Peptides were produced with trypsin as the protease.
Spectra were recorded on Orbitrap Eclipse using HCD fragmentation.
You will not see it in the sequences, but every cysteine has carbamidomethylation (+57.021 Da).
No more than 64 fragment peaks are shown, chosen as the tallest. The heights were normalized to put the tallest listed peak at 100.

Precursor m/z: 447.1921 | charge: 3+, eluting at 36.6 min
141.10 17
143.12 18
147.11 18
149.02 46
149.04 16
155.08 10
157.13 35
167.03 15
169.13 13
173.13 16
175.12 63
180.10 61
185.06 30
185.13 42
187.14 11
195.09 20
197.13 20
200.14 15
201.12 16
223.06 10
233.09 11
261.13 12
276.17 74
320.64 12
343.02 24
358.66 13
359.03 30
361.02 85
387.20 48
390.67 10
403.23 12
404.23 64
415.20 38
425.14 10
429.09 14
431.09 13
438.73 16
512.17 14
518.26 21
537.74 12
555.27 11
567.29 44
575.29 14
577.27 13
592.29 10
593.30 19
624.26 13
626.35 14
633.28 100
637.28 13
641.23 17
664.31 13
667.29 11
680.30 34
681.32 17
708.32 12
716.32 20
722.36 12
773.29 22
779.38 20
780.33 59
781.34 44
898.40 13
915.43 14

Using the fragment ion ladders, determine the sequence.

Precursor record: m/z 447.1921 | charge 3+ | neutral mass 1338.554 Da.

The y ladder begins at 19.018 (water plus a proton) and is read from the C-terminus:
y1 175.12: +156.10 = R
y2 276.17: +101.05 = T
y3 404.23: +128.06 = Q
y4 567.29: +163.06 = Y
y5 681.32: +114.03 = N
y7 915.43: +234.11 = a gap that could be A + Y, or F + S, or H + P
MH+ exceeds the last y ion by 424.13, corresponding to an unresolved gap

Start at 1.007 (a proton) and follow the b series from the N-terminus:
b? 425.14: +424.13 = an unresolved gap
b? 512.17: +87.03 = S
b? 773.29: +261.12 = a gap that could be F + N

Given the precursor mass, the b ion at 512.17 and the y ion at 681.32 break bonds that are 147.08 apart: F

Putting the steps together: <gap 424.13>SFNYQTR. This is not a full sequence.

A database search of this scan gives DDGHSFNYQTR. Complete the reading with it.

DDGH accounts for the 424.13 gap (calc. 424.134).
The peptide's calculated mass is 1338.559 Da.

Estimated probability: 99%
Fragment matches: y2 = 276.17, y3 = 404.23, y1 = 175.12, y3-NH3 = 387.20, y4 = 567.29, b7 = 773.29, y5 = 681.32, b6-H2O = 641.23, y7 = 915.43, b5 = 512.17, y7-NH3 = 898.40, y5-NH3 = 664.31, b4 = 425.14